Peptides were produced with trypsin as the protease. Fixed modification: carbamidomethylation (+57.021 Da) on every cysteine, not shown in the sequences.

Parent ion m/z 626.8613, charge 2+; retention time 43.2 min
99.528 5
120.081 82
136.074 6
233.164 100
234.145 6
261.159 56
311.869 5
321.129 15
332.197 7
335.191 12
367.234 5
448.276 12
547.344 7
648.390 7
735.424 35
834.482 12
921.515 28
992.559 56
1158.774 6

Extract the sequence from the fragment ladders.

Precursor neutral mass is 1251.708 Da (m/z 626.8613, charge state 2+).

y ions, from the C-terminus, starting at water plus a proton (19.018):
y2 234.145: +215.127 = tentatively K + S, order unknown
y3 335.191: +101.046 = T
y4 448.276: +113.085 = L/I
y5 547.344: +99.068 = V
y6 648.390: +101.046 = T
y7 735.424: +87.034 = S
y8 834.482: +99.058 = V
y9 921.515: +87.033 = S
y10 992.559: +71.044 = A
Whole peptide (MH+) minus the last y ion: 260.16 = tentatively F + L/I, order unknown

In the b series, reading runs from the N-terminus and begins at a proton (1.007):
b2 261.159: +260.152 = tentatively F + L/I, order unknown
b3 332.197: +71.038 = A

What the steps support is <gap 260.152>ASVSTVLT<gap 215.127>; they leave the rest open. Leu and Ile weigh the same, so both are written L.

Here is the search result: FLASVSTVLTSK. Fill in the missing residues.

The gap of 260.152 is FL, calculated 260.152.
The gap of 215.127 is SK, calculated 215.127.
Calculated mass 1251.707 Da; observed 1251.708 Da.

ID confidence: 0.99
Annotation: 120.081 is imm(F); 233.164 is a2; 234.145 is y2; 261.159 is b2; 332.197 is b3; 335.191 is y3; 448.276 is y4; 547.344 is y5; 648.390 is y6; 735.424 is y7; 834.482 is y8; 921.515 is y9; 992.559 is y10